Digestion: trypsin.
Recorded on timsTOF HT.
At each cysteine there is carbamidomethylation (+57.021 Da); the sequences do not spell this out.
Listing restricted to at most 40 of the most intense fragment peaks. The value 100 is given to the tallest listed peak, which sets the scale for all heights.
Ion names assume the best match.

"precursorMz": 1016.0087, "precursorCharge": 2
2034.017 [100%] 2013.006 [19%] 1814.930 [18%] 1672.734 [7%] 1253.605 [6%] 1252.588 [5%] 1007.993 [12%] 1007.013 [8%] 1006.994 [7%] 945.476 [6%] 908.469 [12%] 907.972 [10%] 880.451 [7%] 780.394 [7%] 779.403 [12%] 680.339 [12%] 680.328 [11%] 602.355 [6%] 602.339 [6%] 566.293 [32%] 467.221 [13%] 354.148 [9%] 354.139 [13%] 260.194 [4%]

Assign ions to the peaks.
mz,ion
260.194,y2
354.139,b3
467.221,b4
566.293,b5
602.355,y5
680.339,b6
779.403,b7
880.451,b8
907.972,y16²⁺
908.469,y16²⁺+i
1006.994,precursor-H2O²⁺
1252.588,y11
1672.734,b15
1814.930,y16

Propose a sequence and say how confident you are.
SEHIVNVTDASFEQDVLK - 99%